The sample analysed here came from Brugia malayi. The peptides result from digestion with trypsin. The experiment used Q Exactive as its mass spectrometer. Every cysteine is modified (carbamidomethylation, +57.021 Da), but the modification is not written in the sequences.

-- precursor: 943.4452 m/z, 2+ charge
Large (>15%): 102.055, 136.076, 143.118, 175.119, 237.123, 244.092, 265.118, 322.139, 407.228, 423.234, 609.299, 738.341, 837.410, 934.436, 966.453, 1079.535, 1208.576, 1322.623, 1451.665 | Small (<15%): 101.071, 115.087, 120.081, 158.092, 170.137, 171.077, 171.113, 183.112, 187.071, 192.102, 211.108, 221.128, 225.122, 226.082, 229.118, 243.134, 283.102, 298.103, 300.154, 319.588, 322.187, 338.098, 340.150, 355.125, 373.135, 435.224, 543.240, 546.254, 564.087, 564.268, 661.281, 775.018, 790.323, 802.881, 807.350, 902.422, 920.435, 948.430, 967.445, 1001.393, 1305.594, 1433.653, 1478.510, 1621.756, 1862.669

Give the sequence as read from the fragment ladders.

Precursor m/z = 943.4452, charge = 2+, neutral mass = 1884.876 Da.

Take water plus a proton (19.018) as the start and read the y series from the C-terminus:
y1 175.119: +156.101 = R
y2 322.187: +147.068 = F
y3 423.234: +101.047 = T
y(n) 609.299: +186.065 = a gap consistent with W, or A + D, or E + G
y(n) 738.341: +129.042 = E
y(n) 837.410: +99.069 = V
y(n) 966.453: +129.043 = E
y(n) 1079.535: +113.082 = L/I
y(n) 1208.576: +129.041 = E
y(n) 1322.623: +114.047 = N
y(n) 1451.665: +129.042 = E
y(n) 1621.756: +170.091 = a gap consistent with A + V, or G + L/I
Step from the final y ion to the whole peptide (MH+): 264.13 = a gap consistent with T + Y

b ladder (N-terminus first), start = proton (1.007):
b2 265.118: +264.111 = a gap consistent with T + Y
b3 322.139: +57.021 = G
b4 435.224: +113.085 = L/I
b5 564.268: +129.044 = E
b7 807.350: +243.082 = a gap consistent with D + Q, or E + N, or G + W
b8 920.435: +113.085 = L/I

Together the steps give <gap 264.111>GLENELEVE<gap 186.065>TFR, with each open stretch written as its mass. Mass does not tell L from I, so L stands for either.

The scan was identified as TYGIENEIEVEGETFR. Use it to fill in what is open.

Gap 264.111 -> TY (264.111)
Gap 186.065 -> GE (186.064)
Whole peptide: calculated 1884.874 Da, measured 1884.876.

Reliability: 0.99
Identified fragments: y1 = 175.119, y2 = 322.187, y3 = 423.234, y5 = 609.299, y6 = 738.341, y7 = 837.410, y8 = 966.453, y9 = 1079.535, y10 = 1208.576, y11 = 1322.623, y12 = 1451.665, y14 = 1621.756, b2 = 265.118, b3 = 322.139, b4 = 435.224, b5 = 564.268, b7 = 807.350, b8 = 920.435, y1-NH3 = 158.092, y11-NH3 = 1305.594, y12-H2O = 1433.653, y14-NH3++ = 802.881, b5-H2O = 546.254, b6-NH3 = 661.281, b7-NH3 = 790.323, b8-H2O = 902.422, a2 = 237.123, a4 = 407.228, precursor-H2O++ = 934.436, internal GI-CO = 143.118, internal GI = 171.113, internal EG = 187.071, internal EV-H2O = 211.108, internal IE-H2O = 225.122, internal EN-H2O = 226.082, internal EV = 229.118, internal IE = 243.134, internal EN = 244.092, internal GIE = 300.154, internal ENE-H2O = 355.125, internal ENE = 373.135, Imm-E = 102.055, Imm-F = 120.081, Imm-Y = 136.076